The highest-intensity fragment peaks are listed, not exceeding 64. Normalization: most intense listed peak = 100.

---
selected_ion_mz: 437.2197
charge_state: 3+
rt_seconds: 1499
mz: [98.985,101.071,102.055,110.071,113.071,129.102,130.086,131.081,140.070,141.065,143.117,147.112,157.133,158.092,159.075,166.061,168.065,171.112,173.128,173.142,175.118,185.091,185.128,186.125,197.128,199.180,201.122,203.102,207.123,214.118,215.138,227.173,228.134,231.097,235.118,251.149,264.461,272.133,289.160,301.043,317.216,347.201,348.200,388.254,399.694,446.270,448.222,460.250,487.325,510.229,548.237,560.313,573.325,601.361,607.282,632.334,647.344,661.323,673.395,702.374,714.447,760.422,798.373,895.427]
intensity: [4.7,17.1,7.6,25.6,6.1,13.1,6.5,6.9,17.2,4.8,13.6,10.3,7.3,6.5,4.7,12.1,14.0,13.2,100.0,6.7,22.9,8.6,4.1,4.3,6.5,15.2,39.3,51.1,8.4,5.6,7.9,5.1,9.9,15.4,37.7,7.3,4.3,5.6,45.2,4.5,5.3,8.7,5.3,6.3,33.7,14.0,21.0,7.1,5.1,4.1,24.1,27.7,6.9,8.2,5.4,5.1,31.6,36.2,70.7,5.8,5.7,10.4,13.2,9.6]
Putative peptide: TELAPHLGSDNR - firm
Modified residues: none | Formula: C54H88N18O20 | Calculated mass: 1308.6422 Da | Explained intensity: 34% | Bonds covered: 7 of 11 | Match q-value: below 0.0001 | From protein: Sirohydrochlorin cobaltochelatase (cbiX, A0A0K2GAX3) | Protein's organism: Nitrospira moscoviensis | Neutral mass: 1308.637 Da
Matched peaks: E immonium at 102.055; H immonium at 110.071; y1-NH3 at 158.092; y1 at 175.118; a2 at 203.102; b2 at 231.097; y2-NH3 at 272.133; y2 at 289.160; internal-PHL at 348.200; y7++ at 399.694; y8++ at 448.222; y5 at 548.237; internal-PHLGSD at 607.282; y6 at 661.323; y7 at 798.373; y8 at 895.427
Probably co-isolated: TVLNVTAR [z=2] - b2 at 201.122; y3 at 347.201; y4 at 446.270; y5 at 560.313; y6 at 673.395

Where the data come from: The sample is from Nitrospira moscoviensis. Sample details: run type: fraction series; strain: M-1; genome: NZ_CP011801.1; material: cells; medium: NOB mineral salts medium with nitrite; setting: membrane bioreactor, steady state; extract: soluble protein fraction, high pH reversed-phase fractionated; fraction: high pH fraction 8. Digestion enzyme: trypsin. The data come from Q Exactive.